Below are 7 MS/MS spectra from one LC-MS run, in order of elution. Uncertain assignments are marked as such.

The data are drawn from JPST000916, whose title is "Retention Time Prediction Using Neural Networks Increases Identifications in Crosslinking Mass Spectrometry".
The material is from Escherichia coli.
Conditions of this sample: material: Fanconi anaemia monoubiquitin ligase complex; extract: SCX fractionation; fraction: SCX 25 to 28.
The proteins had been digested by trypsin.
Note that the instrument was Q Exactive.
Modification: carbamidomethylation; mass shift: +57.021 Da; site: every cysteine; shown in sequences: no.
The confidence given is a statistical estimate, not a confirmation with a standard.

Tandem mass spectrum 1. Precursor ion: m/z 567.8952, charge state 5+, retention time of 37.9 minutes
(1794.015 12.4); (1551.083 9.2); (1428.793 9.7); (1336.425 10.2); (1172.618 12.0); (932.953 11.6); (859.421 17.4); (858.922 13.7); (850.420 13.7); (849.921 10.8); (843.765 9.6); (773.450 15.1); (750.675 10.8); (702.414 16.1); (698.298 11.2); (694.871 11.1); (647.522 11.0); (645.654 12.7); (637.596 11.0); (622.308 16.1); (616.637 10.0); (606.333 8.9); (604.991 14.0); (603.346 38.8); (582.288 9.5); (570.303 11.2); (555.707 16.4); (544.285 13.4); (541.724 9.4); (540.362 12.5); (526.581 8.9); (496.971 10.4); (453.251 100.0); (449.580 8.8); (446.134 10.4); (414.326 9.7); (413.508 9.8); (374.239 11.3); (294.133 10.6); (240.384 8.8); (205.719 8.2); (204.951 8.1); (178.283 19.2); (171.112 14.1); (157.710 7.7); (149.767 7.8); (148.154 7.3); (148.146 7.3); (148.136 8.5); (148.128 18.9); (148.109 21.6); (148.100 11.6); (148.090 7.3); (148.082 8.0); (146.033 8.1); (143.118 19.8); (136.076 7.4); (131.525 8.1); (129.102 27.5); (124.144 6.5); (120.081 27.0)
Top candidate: M[+15.9949]KLYNLKDHNEQVSFAQAVTQGLGK, 90%
Precursor error: +0.4 ppm
Protein: Threonine synthase (thrC, P00934)
Species: Escherichia coli
Peaks accounted for: imm F = 120.081; y1-18 = 129.102; imm Y = 136.076; y4 = 374.239; y6 = 603.346; b16^3 = 645.654; y7 = 702.414; y8 = 773.450; b14-18^2 = 849.921; b14-18^2 M+1 = 850.420; b14^2 = 858.922; b14^2 M+1 = 859.421

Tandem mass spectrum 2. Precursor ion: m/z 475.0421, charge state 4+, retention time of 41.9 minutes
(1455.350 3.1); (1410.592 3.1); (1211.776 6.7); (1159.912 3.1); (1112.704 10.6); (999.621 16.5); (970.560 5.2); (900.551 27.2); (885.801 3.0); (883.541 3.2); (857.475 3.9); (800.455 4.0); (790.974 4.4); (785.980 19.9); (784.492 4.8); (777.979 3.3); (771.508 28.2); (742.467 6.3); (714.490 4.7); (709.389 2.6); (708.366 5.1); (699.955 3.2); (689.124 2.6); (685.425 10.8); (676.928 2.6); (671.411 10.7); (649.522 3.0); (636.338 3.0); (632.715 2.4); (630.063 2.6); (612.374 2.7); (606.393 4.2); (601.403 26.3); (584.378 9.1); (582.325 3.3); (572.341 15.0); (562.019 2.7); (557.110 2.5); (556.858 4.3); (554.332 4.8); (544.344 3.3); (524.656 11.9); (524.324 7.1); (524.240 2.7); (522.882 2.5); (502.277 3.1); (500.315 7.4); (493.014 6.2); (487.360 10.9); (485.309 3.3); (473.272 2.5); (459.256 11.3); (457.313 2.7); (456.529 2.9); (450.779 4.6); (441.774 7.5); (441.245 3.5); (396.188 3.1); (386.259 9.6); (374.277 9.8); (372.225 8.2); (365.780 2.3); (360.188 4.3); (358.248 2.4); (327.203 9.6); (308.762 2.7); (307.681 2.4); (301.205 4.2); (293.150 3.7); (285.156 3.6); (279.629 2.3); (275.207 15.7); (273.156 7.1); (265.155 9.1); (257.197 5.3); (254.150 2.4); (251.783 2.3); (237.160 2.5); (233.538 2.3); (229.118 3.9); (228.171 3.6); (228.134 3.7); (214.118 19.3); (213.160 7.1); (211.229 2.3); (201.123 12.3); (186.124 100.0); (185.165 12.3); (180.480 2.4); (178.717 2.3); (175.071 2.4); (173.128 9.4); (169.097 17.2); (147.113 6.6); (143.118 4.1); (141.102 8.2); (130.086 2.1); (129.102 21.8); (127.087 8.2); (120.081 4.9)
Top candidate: NVLSSGKVIVEGINLVKK, 99%
Precursor error: -0.8 ppm
Protein: Large ribosomal subunit protein uL24 (rplX, P60625)
Species: Escherichia coli
Peaks accounted for: y1-18 = 129.102; y1-17 = 130.086; y1 = 147.113; internal-LS-28 = 173.128; internal-SS = 175.071; internal-VL-28 = 185.165; a2 = 186.124; internal-LS = 201.123; internal-VL = 213.160; b2 = 214.118; internal-IN = 228.134; internal-KV = 228.171; internal-VE = 229.118; y2-18 = 257.197; internal-SGK = 273.156; y2 = 275.207; internal-GIN = 285.156; y5^2 = 301.205; b3 = 327.203; internal-SSGK = 360.188; internal-SGKV = 372.225; y3 = 374.277; y7^2 = 386.259; y8-18^2 = 441.774; y8^2 = 450.779; y4 = 487.360; y9^2 = 500.315; y15^3 = 524.324; y15^3 M+1 = 524.656; y10^2 = 556.858; y16^3 = 562.019; y5-17 = 584.378; y5 = 601.403; y11^2 = 606.393; y6 = 714.490; y14^2 = 742.467; y7 = 771.508; y15^2 = 785.980; y8 = 900.551; y9 = 999.621; y10 = 1112.704; y11 = 1211.776

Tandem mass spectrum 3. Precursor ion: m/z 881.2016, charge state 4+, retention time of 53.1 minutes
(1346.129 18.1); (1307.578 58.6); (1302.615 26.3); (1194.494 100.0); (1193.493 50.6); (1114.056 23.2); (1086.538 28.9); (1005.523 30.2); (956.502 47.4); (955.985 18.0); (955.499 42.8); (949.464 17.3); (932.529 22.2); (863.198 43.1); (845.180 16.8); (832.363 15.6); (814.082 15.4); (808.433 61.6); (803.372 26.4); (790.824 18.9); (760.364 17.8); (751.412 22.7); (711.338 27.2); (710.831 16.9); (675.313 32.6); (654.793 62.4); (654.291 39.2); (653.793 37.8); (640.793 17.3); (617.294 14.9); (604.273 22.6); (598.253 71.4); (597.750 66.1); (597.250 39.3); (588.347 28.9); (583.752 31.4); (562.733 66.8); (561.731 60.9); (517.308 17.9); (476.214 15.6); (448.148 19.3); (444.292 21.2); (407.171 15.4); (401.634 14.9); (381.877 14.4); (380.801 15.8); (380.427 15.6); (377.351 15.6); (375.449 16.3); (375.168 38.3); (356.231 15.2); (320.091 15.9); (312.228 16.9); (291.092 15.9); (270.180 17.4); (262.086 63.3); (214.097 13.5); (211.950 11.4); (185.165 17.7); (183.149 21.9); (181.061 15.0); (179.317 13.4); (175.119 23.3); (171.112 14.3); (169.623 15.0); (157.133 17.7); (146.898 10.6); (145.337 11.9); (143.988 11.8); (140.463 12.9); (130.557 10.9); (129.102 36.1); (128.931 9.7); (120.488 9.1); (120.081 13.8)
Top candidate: GM[+15.9949]LKGQESEVTGVKIHAEVPLSEMFGYATQLR, 90%
Precursor error: +2.2 ppm
Protein: Elongation factor G (fusA, P0A6N0)
Species: Escherichia coli
Peaks accounted for: imm F = 120.081; y1 = 175.119; y4 = 517.308; y5 = 588.347; b12^2 = 617.294; y6 = 751.412; b7 = 760.364; y7 = 808.433; y8 = 955.499; b18^2 = 955.985; y8 M+1 = 956.502; b19^2 = 1005.523; y9 = 1086.538; y11 = 1302.615

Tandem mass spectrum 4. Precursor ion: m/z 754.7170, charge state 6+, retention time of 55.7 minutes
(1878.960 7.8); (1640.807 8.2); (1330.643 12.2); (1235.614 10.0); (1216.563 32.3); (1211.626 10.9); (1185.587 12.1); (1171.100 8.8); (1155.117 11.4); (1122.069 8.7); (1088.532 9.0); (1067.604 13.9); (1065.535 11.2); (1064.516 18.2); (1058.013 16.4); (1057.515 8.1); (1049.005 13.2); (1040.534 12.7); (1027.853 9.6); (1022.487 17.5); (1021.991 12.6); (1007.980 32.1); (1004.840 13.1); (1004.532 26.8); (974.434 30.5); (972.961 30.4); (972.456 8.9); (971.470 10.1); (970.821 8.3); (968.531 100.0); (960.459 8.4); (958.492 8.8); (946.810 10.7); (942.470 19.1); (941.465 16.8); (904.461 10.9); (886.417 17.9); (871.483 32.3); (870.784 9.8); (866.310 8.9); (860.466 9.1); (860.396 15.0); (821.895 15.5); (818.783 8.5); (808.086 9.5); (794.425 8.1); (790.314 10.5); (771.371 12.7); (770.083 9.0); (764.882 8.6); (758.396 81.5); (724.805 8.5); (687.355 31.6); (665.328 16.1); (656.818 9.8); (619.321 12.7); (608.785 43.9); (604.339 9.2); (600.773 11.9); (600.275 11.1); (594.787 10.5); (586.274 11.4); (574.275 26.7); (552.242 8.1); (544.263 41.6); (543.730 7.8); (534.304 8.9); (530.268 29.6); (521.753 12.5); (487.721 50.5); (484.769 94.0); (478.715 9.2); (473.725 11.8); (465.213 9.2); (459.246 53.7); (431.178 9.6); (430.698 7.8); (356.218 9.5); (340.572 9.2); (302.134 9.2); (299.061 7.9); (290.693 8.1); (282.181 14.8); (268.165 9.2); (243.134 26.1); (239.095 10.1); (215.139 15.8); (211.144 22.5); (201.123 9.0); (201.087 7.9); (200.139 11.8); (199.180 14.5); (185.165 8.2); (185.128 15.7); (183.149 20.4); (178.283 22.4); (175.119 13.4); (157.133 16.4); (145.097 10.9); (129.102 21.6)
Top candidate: IADRM[+15.9949]EQNLELLATAETWDNGKPIRETSAADVPLAIDHFR, 90%
Precursor error: +0.7 ppm
Protein: Aldehyde dehydrogenase B (aldB, P37685)
Species: Escherichia coli
Peaks accounted for: a2 = 157.133; y1 = 175.119; internal-PI-28 = 183.149; b2 = 185.128; internal-AE = 201.087; internal-PI = 211.144; internal-LE-28 = 215.139; internal-LE = 243.134; internal-PLA = 282.181; internal-TAE = 302.134; internal-LEL = 356.218; b7^2 = 430.698; y3 = 459.246; b8-18^2 = 478.715; y8^2 = 484.769; b8^2 = 487.721; y9^2 = 534.304; b9^2 = 544.263; y4 = 574.275; b10-17^2 = 600.275; b10-17^2 M+1 = 600.773; b10^2 = 608.785; b11-17^2 = 656.818; b11^2 = 665.328; y5 = 687.355; y6 = 758.396; y22^3 = 808.086; b7 = 860.396; y7 = 871.483; y25^3 = 946.810; y8 = 968.531; b8 = 974.434; y18^2 = 1004.532; y28^3 = 1027.853; y29^3 = 1065.535; y9 = 1067.604; y22^2 = 1211.626; b10 = 1216.563

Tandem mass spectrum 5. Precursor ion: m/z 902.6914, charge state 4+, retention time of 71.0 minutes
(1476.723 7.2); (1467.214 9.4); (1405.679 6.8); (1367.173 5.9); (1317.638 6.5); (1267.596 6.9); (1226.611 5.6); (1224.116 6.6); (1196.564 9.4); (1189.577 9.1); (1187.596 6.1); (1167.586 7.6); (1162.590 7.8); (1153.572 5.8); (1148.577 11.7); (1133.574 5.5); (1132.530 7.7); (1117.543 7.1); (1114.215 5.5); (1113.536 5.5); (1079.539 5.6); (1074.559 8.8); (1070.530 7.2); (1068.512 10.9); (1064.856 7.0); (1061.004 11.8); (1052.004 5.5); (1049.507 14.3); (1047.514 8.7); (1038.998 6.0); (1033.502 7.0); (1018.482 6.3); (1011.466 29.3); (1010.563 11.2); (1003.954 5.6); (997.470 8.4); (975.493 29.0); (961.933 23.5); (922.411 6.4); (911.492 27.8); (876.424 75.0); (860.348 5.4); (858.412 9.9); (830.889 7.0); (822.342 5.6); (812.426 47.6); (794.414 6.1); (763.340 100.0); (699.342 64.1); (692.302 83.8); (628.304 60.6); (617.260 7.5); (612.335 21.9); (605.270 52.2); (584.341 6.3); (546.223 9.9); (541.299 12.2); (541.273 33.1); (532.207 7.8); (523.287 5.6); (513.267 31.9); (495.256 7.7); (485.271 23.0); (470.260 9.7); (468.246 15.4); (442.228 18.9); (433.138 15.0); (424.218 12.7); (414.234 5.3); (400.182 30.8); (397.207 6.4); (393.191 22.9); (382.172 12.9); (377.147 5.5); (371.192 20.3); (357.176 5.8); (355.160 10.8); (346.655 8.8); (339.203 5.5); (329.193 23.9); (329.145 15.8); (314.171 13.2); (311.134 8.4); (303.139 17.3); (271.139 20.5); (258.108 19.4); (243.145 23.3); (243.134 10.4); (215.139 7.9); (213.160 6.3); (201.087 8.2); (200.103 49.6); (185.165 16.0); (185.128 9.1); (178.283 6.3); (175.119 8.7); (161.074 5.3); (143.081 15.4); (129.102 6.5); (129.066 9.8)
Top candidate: AAGAELVGMEDLADQIKKGEMNFDVVIASPDAM[+15.9949]R, 90%
Precursor error: -0.1 ppm
Protein: Large ribosomal subunit protein uL1 (rplA, P0A7L2)
Species: Escherichia coli
Peaks accounted for: internal-AG = 129.066; b2 = 143.081; y1 = 175.119; internal-LA = 185.128; internal-LV-28 = 185.165; b3 = 200.103; internal-AE = 201.087; internal-LV = 213.160; internal-EL-28 = 215.139; internal-EL = 243.134; a4 = 243.145; internal-GAE = 258.108; b4 = 271.139; y5^2 = 303.139; internal-AEL = 314.171; internal-AGAE = 329.145; y3-64 = 329.193; y6^2 = 346.655; internal-DQI = 357.176; internal-GAEL = 371.192; internal-NFD = 377.147; y7^2 = 382.172; y3 = 393.191; b5 = 400.182; internal-GMED = 433.138; a6 = 485.271; b6-18 = 495.256; b6 = 513.267; y5-64 = 541.273; a7 = 584.341; y5 = 605.270; b7 = 612.335; y6-64 = 628.304; y6 = 692.302; y7-64 = 699.342; y7 = 763.340; y8-64 = 812.426; y8-18 = 858.412; y8 = 876.424; y9-64 = 911.492; y9 = 975.493; y10-64 = 1010.563; b21-18^2 = 1070.530; y10 = 1074.559; y11 = 1189.577; b24^2 = 1267.596

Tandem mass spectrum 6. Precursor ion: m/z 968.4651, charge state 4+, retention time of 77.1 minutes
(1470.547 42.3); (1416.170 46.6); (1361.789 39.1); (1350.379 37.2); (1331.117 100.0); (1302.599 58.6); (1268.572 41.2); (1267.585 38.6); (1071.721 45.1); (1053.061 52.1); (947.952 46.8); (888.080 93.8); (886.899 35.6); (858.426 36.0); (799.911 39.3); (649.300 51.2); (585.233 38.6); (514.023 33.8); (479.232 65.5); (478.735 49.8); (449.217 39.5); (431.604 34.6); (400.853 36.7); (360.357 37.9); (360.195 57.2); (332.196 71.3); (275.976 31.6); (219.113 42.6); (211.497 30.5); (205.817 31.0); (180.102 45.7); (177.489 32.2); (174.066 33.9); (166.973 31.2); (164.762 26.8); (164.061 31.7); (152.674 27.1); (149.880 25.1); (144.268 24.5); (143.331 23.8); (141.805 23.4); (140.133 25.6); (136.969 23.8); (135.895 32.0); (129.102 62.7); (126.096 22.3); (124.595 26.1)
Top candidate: AFIM[+15.9949]VLDSFGIGATEDAERFGDVGADTLGHIAEACAK, 90%
Precursor error: +1.9 ppm
Protein: Phosphopentomutase (deoB, P0A6K8)
Species: Escherichia coli
Peaks accounted for: y1-18 = 129.102; b2 = 219.113; b3 = 332.196; internal-IM[+15.9949]V = 360.195; y4 = 449.217; y9^2 = 478.735; b4 = 479.232; y6 = 649.300; y25^2 = 1302.599; y26^2 = 1331.117; y28^2 = 1416.170

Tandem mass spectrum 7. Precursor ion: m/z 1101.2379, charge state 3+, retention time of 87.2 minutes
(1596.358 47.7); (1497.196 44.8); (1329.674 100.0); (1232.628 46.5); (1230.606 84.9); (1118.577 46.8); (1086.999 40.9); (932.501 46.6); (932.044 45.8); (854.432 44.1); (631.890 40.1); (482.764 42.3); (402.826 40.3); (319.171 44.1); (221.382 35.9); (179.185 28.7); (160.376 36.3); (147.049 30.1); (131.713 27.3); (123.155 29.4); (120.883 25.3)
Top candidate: DLSDRLTGFLNNITLGELVNNQEVLDVSGR, 60%
Peaks accounted for: y3 = 319.171; b10 = 1118.577; y11 = 1230.606; b11 = 1232.628; y12 = 1329.674